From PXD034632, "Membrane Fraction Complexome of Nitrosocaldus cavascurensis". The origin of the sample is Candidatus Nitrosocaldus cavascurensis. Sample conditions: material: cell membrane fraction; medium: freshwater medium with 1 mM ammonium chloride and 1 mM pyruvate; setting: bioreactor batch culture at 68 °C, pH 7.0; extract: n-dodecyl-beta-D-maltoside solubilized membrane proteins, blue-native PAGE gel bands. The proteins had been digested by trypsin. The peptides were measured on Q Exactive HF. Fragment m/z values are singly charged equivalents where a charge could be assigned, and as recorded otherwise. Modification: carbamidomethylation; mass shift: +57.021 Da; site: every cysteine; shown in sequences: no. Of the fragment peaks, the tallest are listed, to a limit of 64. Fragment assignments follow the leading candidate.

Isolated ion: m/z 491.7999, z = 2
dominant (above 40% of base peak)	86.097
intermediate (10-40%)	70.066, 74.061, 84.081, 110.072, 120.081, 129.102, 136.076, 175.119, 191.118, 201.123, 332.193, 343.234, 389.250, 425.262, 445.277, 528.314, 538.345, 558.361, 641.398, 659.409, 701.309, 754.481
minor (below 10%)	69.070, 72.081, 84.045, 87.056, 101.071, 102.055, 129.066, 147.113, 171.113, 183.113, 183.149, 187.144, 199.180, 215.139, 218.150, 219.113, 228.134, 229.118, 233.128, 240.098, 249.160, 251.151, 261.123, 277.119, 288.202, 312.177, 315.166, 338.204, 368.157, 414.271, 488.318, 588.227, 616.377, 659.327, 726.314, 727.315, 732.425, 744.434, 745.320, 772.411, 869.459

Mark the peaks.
{"86.097": "immonium L/I", "70.066": "immonium P", "201.123": "a2", "641.398": "y6", "129.102": "y1-18", "528.314": "y5", "754.481": "y7", "343.234": "y3", "84.081": "immonium K-17", "84.045": "immonium E-18", "147.113": "y1", "72.081": "immonium V", "414.271": "y4", "229.118": "b2", "102.055": "a1", "87.056": "immonium N"}

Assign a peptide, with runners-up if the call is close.
  EVIINAPVK	almost certain

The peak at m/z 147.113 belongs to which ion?
Ion: y1. m/z: 147.113. Corresponds to the last residue (K), charge 1+.